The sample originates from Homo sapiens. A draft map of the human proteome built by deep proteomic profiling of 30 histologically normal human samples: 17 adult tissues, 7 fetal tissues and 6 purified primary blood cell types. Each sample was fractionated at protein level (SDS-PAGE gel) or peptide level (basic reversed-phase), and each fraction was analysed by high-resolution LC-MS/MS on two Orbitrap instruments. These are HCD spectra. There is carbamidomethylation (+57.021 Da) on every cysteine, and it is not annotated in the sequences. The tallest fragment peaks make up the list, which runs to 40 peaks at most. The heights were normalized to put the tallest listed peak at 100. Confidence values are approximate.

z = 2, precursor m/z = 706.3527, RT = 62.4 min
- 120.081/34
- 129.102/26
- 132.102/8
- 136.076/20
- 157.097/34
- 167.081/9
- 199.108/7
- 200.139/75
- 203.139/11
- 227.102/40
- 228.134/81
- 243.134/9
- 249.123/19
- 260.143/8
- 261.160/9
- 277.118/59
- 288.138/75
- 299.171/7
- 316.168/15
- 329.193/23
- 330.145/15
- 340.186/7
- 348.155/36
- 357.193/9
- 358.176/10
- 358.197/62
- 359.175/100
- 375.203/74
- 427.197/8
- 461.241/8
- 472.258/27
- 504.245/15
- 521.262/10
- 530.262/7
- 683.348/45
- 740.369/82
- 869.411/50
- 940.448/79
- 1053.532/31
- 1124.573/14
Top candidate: (carb)-LMALAEGPGAEGPR, probability 99%
Formula: C59H98N18O20S
Calculated mass: 1410.6925 Da
Error: -1.2 ppm
Source protein: Transcription intermediary factor 1-beta (TRIM28, Q13263)
Protein positions: 578-591
Protein's organism: Homo sapiens
Annotated peaks: 129.102: a1, 157.097: b1, 260.143: a2, 288.138: b2, 316.168: int. MAL, 329.193: y3, 359.175: b3, 472.258: b4, 683.348: y7, 740.369: y8, 869.411: y9, 940.448: y10, 1053.532: y11, 1124.573: y12